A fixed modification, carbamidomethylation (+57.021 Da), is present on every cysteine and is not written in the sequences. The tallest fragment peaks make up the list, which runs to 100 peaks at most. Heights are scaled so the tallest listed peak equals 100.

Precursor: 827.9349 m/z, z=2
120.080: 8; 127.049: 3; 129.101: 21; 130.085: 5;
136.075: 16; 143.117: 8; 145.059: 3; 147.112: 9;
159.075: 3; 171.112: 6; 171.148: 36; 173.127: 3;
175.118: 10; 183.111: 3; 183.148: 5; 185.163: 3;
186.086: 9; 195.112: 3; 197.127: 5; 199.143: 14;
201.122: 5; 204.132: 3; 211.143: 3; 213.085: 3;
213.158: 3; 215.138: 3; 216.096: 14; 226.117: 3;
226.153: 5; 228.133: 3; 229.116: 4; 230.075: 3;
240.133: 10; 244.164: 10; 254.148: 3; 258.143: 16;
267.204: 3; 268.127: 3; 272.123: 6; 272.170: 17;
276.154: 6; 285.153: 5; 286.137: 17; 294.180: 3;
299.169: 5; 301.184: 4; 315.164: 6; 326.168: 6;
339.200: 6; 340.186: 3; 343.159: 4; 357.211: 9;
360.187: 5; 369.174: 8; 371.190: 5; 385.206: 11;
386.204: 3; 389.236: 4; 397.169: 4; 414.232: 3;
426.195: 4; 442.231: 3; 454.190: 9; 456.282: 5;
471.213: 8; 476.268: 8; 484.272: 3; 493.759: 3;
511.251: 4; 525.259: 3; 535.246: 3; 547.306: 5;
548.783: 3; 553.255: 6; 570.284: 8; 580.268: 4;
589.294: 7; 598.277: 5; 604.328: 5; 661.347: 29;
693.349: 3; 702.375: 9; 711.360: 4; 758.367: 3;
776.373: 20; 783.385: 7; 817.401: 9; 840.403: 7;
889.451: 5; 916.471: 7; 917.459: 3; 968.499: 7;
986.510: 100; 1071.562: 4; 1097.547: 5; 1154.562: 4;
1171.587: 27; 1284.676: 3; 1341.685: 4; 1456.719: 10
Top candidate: VVDGIGQPIDGGASLEK (prob. 99%)
Calculated monoisotopic mass: 1653.8574 Da | Precursor mass error: -1.3 ppm | Intensity explained: 64% | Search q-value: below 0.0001 | Precursor neutral mass: 1653.855 Da | Residues the ladder does not order: G6-Q7
Identified fragments: y10 = 986.510, a2 = 171.148, y7 = 661.347, y12 = 1171.587, y1-H2O = 129.101, y8 = 776.373, internal DGI = 286.137, y2-H2O = 258.143, b2 = 199.143, internal GAS = 216.096, internal VDGI = 385.206, y15 = 1456.719, internal GQ = 186.086, y1 = 147.112, y4 = 476.268, internal GI-CO = 143.117, y10-H2O = 968.499, internal QPI = 339.200, y2 = 276.154, internal GI = 171.112, internal VDG = 272.123, internal PID = 326.168, y6 = 604.328, y11-NH3 = 1097.547, y1-NH3 = 130.085, a5 = 456.282, internal SL = 201.122, internal PI-CO = 183.148, internal IGQ = 299.169, b4 = 371.190, y9 = 889.451, y5 = 547.306, internal DGIG = 343.159, internal ID = 229.116, y12-NH3 = 1154.562, internal PIDGGA = 511.251, y3 = 389.236, y14 = 1341.685, b5 = 484.272, internal AS = 159.075, internal DGG = 230.075, internal SL-H2O = 183.111, internal PI = 211.143, y10++ = 493.759, internal SL-CO = 173.127, internal GIG = 228.133, internal QP = 226.117, y11-H2O++ = 548.783, y13 = 1284.676, y8-H2O = 758.367

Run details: This sample is of Phaeodactylum tricornutum origin. Conditions of this sample: material: cells. Protease: trypsin. Source instrument: Q Exactive Plus.